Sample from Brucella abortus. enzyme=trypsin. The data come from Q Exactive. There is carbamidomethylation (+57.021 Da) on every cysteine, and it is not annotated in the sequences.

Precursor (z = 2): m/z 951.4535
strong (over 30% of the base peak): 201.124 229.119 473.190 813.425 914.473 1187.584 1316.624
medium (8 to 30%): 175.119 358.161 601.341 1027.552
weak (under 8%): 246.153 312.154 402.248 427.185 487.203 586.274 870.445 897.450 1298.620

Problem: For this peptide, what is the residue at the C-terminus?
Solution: Arginine (R)

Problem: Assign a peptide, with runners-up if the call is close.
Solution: DIEDIECITPDQAGVAR
Match probability: 99%
Also possible: none

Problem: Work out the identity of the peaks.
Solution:
* 175.119 = y1
* 246.153 = y2
* 402.248 = y4
* 601.341 = y6
* 813.425 = y8
* 914.473 = y9
* 1027.552 = y10
* 1187.584 = y11
* 1316.624 = y12
* 229.119 = b2
* 358.161 = b3
* 473.190 = b4
* 586.274 = b5
* 897.450 = y9-NH3
* 1298.620 = y12-H2O
* 201.124 = a2
* 487.203 = internal EDIE